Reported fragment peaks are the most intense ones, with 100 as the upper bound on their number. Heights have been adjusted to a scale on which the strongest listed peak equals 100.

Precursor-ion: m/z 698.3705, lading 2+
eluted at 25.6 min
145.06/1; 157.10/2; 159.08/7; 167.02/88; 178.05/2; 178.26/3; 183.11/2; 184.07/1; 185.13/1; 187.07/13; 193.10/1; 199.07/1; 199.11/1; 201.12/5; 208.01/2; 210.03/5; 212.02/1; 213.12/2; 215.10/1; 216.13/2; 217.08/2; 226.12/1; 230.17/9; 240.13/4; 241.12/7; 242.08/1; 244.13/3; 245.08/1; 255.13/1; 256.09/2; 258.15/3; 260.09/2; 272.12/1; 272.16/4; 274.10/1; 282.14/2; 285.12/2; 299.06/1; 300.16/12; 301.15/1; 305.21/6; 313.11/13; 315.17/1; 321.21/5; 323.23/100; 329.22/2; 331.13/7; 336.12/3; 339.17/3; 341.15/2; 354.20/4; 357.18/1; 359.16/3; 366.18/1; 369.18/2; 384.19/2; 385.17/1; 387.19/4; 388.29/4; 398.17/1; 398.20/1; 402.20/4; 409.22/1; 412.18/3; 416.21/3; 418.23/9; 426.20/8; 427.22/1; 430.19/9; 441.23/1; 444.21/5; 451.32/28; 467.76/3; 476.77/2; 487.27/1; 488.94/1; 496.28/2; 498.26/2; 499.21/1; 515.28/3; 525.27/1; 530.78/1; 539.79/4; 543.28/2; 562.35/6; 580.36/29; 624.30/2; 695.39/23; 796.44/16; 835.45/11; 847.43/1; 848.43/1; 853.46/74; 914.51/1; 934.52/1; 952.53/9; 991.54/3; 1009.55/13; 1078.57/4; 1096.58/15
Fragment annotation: 451.32 -> y1 +K(tmtpro) | 580.36 -> y2 +E | 695.39 -> y3 +D | 796.44 -> y4 +T | 853.46 -> y5 +G | 952.53 -> y6 +V | 476.77 -> y6^2 | 1009.55 -> y7 +G | 1096.58 -> y8 +S | 187.07 -> b2 +DA | 300.16 -> b3 +I | 387.19 -> b4 +S | 444.21 -> b5 +G | 543.28 -> b6 +V | 562.35 -> y2-H2O | 835.45 -> y5-H2O | 418.23 -> y5-H2O^2 | 934.52 -> y6-H2O | 467.76 -> y6-H2O^2 | 991.54 -> y7-H2O | 496.28 -> y7-H2O^2 | 1078.57 -> y8-H2O | 539.79 -> y8-H2O^2 | 282.14 -> b3-H2O | 369.18 -> b4-H2O | 426.20 -> b5-H2O | 525.27 -> b6-H2O | 159.08 -> a2 | 272.16 -> a3 | 416.21 -> a5 | 515.28 -> a6 | 145.06 -> internal-SG | 157.10 -> internal-GV | 183.11 -> internal-IS-H2O | 185.13 -> internal-AI | 199.07 -> internal-TD-H2O | 201.12 -> internal-IS | 217.08 -> internal-TD | 226.12 -> internal-SGV-H2O | 240.13 -> internal-ISG-H2O | 244.13 -> internal-SGV | 245.08 -> internal-DE | 256.09 -> internal-GTD-H2O | 258.15 -> internal-ISG | 274.10 -> internal-GTD | 301.15 -> internal-SGVG | 315.17 -> internal-GVGT | 305.21 -> tag ion
Suggested sequence: DAISGVGTDEK(tmtpro) (confidence 99%)
Intensity explained: 52% | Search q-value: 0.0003 | Residues the ladder does not order: D1-A2

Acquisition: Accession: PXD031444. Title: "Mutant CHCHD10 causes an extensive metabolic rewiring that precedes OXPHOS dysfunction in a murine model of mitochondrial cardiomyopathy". The sample was prepared from Mus musculus. Recorded for this sample: material: heart. The peptides come from proteins digested with trypsin. Instrument: Orbitrap Fusion Lumos, HCD.